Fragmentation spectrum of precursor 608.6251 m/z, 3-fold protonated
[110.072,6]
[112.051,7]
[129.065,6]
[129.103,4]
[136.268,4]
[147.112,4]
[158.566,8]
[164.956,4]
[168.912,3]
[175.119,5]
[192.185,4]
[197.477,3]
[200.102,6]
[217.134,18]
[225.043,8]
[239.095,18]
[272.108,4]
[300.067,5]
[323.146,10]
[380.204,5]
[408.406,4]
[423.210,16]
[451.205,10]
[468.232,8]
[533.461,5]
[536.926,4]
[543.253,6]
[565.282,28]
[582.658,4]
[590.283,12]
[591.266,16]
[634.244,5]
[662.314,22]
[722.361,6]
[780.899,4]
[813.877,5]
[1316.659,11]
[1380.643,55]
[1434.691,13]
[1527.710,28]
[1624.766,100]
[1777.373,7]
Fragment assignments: 147.112: y1 +K, 662.314: y12++, 1380.643: y13 +G, 1527.710: y14 +F, 1624.766: y15 +P, 129.065: b2 +AG, 200.102: b3 +A, 129.103: y1-H2O, 722.361: y6-H2O, 110.072: H immonium
Call: AGAPFGPGANPM[Oxidation]HGRDQK [0.90]
Modifications: oxidation on M12; Formula: C77H118N26O24S; Calculated monoisotopic mass: 1822.8533 Da; Share of listed intensity explained: 47%; Bond coverage: 6 of 17; Protein match: Formate acetyltransferase 1 (pflB, P09373); Location: 626-643; Organism: Escherichia coli; Precursor neutral mass: 1822.853 Da; Order taken from the database: A1-G2, P7-Q17

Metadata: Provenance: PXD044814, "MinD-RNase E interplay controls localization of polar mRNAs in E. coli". In terms of species, the sample is from Escherichia coli. Recorded for this sample: strain: chi1488 (minicell-producing); material: minicells (cell poles); extract: anti-GFP pull-down of MS2-GFP-bound RNA, on-bead tryptic digest. enzyme=trypsin. Note that the instrument was Q Exactive Plus. Where isotope peaks gave a fragment's charge, it was converted to its singly charged m/z.